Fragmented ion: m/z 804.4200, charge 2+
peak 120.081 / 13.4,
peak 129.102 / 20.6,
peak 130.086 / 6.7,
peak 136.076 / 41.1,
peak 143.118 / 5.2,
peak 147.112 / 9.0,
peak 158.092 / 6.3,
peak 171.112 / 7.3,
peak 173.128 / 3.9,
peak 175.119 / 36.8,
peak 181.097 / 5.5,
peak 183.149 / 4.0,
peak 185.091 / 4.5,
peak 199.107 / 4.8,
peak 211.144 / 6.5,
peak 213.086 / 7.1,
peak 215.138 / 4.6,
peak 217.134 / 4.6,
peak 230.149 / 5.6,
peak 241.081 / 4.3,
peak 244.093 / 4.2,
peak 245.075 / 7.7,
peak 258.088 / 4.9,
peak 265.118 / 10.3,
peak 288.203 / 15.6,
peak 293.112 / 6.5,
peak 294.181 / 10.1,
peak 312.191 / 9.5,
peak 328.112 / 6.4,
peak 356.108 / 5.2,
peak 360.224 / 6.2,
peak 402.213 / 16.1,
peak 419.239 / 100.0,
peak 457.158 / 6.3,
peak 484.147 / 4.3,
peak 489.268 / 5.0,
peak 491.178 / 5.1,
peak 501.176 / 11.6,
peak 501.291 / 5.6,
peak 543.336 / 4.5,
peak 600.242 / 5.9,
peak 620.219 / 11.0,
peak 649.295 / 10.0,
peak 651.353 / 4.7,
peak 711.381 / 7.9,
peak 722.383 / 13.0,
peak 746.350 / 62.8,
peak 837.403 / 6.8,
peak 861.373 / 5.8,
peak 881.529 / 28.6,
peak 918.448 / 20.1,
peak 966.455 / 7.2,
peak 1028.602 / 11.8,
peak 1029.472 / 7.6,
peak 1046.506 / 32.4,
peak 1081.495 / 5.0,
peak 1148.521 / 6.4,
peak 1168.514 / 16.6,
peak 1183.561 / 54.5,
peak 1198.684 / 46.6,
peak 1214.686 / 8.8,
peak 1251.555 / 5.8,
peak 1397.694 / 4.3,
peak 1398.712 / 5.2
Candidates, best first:
  LPTIHQNC[+57.0215]INEIR, probability 99%
Modifications: carbamidomethylation on C8; Monoisotopic mass: 1606.8250 Da; Share of listed intensity explained: 25%; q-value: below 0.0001; Precursor neutral mass: 1606.825 Da
What each peak is: 158.092 is y1-17; 175.119 is y1; 183.149 is a2; 211.144 is b2; 288.203 is y2; 294.181 is b3-18; 312.191 is b3; 918.448 is y7; 1029.472 is y8-17; 1046.506 is y8; 1183.561 is y9; 1397.694 is y11

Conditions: Organism: Schistosoma mansoni. The sample: material: male posterior third (back end); time: adult, 45 days after mouse infection; sex: male. Digestion of the proteins employed trypsin.